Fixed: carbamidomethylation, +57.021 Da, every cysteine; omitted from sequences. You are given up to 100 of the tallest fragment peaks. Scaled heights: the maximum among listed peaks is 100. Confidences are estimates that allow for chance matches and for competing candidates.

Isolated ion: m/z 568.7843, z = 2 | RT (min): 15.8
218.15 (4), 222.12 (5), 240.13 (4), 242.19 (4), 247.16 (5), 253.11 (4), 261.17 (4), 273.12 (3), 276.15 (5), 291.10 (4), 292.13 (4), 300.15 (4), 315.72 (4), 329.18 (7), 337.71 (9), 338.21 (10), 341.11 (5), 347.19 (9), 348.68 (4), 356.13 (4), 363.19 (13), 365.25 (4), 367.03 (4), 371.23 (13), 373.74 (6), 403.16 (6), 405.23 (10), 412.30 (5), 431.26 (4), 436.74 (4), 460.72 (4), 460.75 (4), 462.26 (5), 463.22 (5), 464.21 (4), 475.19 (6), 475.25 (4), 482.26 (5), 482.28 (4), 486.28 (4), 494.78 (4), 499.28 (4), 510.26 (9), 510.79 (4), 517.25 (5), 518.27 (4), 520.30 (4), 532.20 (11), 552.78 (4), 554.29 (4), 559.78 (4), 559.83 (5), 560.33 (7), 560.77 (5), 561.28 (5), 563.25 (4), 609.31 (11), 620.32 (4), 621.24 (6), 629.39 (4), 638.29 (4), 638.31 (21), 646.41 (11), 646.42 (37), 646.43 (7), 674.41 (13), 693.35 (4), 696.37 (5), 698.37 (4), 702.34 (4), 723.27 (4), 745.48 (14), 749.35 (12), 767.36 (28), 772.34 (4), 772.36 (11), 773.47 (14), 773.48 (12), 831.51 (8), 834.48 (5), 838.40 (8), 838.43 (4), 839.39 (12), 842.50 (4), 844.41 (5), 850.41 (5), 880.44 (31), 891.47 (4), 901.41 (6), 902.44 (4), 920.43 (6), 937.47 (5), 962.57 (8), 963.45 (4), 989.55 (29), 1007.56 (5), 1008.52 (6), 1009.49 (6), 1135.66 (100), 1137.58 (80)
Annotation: 767.36 = y6; 638.31 = y5; 749.35 = y6-H2O; 609.31 = b6-H2O; 772.36 = b7-H2O; 347.19 = y3; 510.26 = y4; 838.40 = y7; 329.18 = y3-H2O; 901.41 = b8-H2O; 920.43 = y8-NH3; 1008.52 = y9; 937.47 = y8; 559.78 = prec-H2O 2+; 460.72 = y8-NH3 2+; 620.32 = y5-H2O; 218.15 = y2
Peptide candidates: {"QAVAEQYEAK": 0.99}
Molecular formula: C49H77N13O18
Precursor error: +2.7 ppm
Intensity explained: 18%
Bonds covered: 8 of 9
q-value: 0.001
Protein match: Galactokinase (galK, P0A6T4)
Residues: 354-363
Taxon: Escherichia coli
Termini: one end was not made by the enzyme
Stretches of unproven order: A9-K10

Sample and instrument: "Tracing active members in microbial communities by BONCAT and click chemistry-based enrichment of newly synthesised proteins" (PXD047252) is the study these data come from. The study's record names Saccharomyces cerevisiae and Escherichia coli str. K-12 substr. W3110. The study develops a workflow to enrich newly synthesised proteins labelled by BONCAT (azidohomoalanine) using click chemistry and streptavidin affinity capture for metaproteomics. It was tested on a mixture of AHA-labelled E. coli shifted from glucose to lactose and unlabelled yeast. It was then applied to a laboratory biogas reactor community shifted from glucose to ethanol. Recorded for this sample: extract: newly synthesised protein eluate (amino acid-blocked streptavidin beads). The digesting enzyme was trypsin. Tandem mass spectra were obtained on Bruker Daltonics timsTOF series.